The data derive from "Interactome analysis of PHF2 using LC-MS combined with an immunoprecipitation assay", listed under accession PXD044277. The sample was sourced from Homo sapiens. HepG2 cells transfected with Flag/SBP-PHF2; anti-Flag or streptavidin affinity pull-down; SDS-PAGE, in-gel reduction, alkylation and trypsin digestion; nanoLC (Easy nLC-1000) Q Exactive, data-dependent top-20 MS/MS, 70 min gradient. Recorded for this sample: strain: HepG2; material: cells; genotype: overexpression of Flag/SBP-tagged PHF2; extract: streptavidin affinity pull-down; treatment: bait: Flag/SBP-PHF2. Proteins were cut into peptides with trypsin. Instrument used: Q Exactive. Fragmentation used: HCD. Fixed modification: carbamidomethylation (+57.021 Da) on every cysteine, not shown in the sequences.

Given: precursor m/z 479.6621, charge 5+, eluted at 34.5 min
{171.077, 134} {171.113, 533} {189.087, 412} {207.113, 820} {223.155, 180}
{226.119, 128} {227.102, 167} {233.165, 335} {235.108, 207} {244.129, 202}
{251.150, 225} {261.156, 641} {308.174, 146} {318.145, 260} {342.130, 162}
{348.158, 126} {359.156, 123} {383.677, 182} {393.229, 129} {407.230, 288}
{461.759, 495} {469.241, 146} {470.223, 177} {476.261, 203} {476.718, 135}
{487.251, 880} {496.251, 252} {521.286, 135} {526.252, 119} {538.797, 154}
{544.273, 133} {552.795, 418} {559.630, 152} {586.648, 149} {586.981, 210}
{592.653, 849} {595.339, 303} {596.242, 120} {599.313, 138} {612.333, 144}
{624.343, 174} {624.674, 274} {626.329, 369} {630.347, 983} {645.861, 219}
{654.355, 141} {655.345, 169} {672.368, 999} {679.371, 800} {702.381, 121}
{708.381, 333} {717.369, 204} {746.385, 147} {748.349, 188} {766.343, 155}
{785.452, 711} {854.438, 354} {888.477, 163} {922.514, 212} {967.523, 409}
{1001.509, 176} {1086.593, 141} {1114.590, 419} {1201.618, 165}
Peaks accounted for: 261.156 -> y2; 487.251 -> y4; 244.129 -> y4++; 308.174 -> y5++; 672.368 -> y6; 785.452 -> y7; 393.229 -> y7++; 922.514 -> y8; 461.759 -> y8++; 595.339 -> y11++; 645.861 -> y12++; 521.286 -> y14+++; 559.630 -> y15+++; 888.477 -> y16++; 592.653 -> y16+++; 630.347 -> y17+++; 679.371 -> y18+++; 708.381 -> y19+++; 171.113 -> b2; 469.241 -> y4-H2O; 470.223 -> y4-NH3; 654.355 -> y6-H2O; 655.345 -> y6-NH3; 544.273 -> b10-NH3++; 476.261 -> parent-NH3^5; 171.077 -> internal TS-H2O; 189.087 -> internal TS; 207.113 -> internal SF-CO; 223.155 -> internal LH-CO; 227.102 -> internal PE; 235.108 -> internal SF; 251.150 -> internal LH
Match: GITSFLVDRDTPGLHIGKPENK (confidence 99%)
Mods: none | Chemical formula: C106H172N30O33 | Theoretical neutral mass: 2393.2703 Da | Share of listed intensity explained: 64% | Bond coverage: 15 of 21 | Organism: Homo sapiens